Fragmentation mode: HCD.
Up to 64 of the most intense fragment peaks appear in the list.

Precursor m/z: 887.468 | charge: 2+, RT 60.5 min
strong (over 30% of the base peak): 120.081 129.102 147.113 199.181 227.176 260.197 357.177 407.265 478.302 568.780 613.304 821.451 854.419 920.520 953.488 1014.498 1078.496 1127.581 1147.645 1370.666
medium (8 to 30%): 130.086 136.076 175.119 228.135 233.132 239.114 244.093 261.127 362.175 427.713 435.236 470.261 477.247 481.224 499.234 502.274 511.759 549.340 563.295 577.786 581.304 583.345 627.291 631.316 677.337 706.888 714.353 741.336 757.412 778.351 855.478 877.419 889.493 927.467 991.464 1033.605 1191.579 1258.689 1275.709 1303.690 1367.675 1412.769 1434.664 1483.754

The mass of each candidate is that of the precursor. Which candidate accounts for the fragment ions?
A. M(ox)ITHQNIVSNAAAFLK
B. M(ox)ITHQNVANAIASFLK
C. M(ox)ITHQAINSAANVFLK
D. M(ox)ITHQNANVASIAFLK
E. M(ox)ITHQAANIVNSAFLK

Answer: A
How many b and y ions does each candidate match? 24 for A, 15 for B, 14 for C, 16 for D and 14 for E.

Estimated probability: 0.99
Marked peaks: {"147.113": "y1", "260.197": "y2", "407.265": "y3", "478.302": "y4", "549.340": "y5", "821.451": "y8", "920.520": "y9", "1033.605": "y10", "1147.645": "y11", "1275.709": "y12", "1412.769": "y13", "706.888": "y13^2", "757.412": "y14^2", "261.127": "b2", "362.175": "b3", "499.234": "b4", "627.291": "b5", "741.336": "b6", "854.419": "b7", "953.488": "b8", "477.247": "b8^2", "577.786": "b10^2", "613.304": "b11^2", "1367.675": "b13", "129.102": "y1-H2O", "130.086": "y1-NH3", "1258.689": "y12-NH3", "435.236": "b4-CH4SO", "481.224": "b4-H2O", "563.295": "b5-CH4SO", "677.337": "b6-CH4SO", "889.493": "b8-CH4SO", "511.759": "b9-H2O^2", "568.780": "b10-H2O^2", "233.132": "a2", "228.135": "internal-NI", "239.114": "internal-TH", "120.081": "F immonium"}